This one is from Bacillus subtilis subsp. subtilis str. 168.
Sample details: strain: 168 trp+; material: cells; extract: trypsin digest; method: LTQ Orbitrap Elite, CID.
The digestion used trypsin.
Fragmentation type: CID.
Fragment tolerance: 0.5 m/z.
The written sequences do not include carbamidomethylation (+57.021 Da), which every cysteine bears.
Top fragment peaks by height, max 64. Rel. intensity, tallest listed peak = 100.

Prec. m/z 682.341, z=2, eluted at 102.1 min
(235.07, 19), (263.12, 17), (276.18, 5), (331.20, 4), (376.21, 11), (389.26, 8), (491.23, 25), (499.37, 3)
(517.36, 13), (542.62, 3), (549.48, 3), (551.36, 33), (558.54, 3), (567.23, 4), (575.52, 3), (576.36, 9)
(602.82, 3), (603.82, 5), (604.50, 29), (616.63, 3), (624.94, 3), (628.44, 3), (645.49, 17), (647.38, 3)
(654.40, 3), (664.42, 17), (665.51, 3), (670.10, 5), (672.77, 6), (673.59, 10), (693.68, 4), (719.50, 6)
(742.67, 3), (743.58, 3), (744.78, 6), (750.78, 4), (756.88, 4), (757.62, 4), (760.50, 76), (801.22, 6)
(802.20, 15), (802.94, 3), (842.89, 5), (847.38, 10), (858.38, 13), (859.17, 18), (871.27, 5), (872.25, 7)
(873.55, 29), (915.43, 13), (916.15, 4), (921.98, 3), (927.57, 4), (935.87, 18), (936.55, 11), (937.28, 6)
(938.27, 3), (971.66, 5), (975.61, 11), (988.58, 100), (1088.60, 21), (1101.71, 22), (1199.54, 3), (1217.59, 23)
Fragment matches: 235.07 a2; 263.12 b2; 276.18 y2; 376.21 b3; 389.26 y3; 491.23 b4; 499.37 y4-H2O; 517.36 y4; 551.36 y9++; 576.36 a5; 604.50 b5; 624.94 y10++; 628.44 y5-NH3; 645.49 y5; 673.59 prec-H2O++; 719.50 b6; 760.50 y6; 847.38 b7; 873.55 y7; 971.66 y8-NH3; 975.61 b8; 988.58 y8; 1088.60 b9; 1101.71 y9; 1199.54 b10-H2O; 1217.59 b10
Likeliest peptide: DFIDIDQQIEK (secure)
Elemental formula: C60H94N14O22
Explained intensity: 69%
Bonds covered: 10 of 10
Species: Bacillus subtilis